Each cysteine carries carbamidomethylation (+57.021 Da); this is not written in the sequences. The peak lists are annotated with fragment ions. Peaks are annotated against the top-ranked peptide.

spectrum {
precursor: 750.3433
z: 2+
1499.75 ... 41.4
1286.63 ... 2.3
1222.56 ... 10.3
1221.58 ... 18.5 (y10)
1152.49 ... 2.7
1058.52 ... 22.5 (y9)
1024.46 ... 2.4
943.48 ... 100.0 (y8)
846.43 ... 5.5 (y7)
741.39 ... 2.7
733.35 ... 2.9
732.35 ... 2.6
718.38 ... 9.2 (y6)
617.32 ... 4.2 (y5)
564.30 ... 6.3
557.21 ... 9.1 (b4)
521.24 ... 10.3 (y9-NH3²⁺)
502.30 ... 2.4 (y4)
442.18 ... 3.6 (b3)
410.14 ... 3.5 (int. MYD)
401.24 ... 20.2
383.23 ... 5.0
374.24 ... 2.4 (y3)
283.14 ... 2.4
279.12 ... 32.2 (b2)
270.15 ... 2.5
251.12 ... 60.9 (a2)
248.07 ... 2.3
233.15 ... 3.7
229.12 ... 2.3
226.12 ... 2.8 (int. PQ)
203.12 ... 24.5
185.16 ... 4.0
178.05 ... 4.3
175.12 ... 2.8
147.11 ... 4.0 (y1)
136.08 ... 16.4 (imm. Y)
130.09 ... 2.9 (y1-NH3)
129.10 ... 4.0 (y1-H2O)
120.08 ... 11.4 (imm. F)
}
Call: FMYDPQTDQNIK
ID confidence: very high
Formula: C66H98N16O22S
Mass error: -2.8 ppm
Cleavages seen: 9 of 11
From protein: Ubiquitin carboxyl-terminal hydrolase 7 (USP7, Q93009)
Residues: 409-420
Taxon: Homo sapiens
Order not fixed by the main ion series: F1-M2, N10-I11

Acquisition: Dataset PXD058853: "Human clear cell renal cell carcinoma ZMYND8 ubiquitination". Sample origin: Homo sapiens. Protein cleavage by trypsin. What were the spectra measured on? LTQ Orbitrap Elite. Fragment m/z values are singly charged equivalents where a charge could be assigned, and as recorded otherwise.